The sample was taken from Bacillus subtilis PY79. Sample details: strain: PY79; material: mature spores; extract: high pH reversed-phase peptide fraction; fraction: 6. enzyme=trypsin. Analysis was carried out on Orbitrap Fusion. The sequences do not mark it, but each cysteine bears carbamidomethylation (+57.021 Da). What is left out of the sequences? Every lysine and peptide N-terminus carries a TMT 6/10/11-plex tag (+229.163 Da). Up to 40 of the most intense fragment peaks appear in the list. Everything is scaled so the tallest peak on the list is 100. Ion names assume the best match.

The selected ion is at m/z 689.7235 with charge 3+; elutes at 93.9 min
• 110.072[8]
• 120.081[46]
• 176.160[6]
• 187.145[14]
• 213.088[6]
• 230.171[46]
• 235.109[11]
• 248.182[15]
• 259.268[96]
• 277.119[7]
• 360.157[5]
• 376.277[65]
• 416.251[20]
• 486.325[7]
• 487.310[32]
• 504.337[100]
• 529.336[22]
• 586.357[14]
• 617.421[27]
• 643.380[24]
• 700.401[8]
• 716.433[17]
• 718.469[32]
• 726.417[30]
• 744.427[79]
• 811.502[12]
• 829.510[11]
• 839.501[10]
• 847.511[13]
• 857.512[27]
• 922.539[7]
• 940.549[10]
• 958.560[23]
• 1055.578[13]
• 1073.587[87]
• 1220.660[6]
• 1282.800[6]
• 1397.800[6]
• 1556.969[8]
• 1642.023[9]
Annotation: y2 at 504.337 | b8 at 1073.587 | b5 at 744.427 | y1 at 376.277 | whole tag at 230.171 | imm(F) at 120.081 | y4 at 718.469 | y2-17 at 487.310 | b5-18 at 726.417 | b6 at 857.512 | y3 at 617.421 | b4 at 643.380 | b7 at 958.560 | b2 at 529.336 | b1 at 416.251 | a5 at 716.433 | b3 at 586.357 | y5 at 847.511 | b8-18 at 1055.578 | y5-18 at 829.510 | b7-18 at 940.549 | b6-18 at 839.501 | y2-18 at 486.325 | internal FE at 277.119 | b9 at 1220.660
Matches:
1) WLGGTLTN[Deamidated]FETIQK (99%)
Modifications: deamidation on N8
Calculated mass: 2066.1454 Da
Precursor error: +1.6 ppm
Intensity explained: 78%
Backbone bonds with an ion: 13 of 13
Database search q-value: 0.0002
Organism: Bacillus subtilis
Neutral mass: 2066.149 Da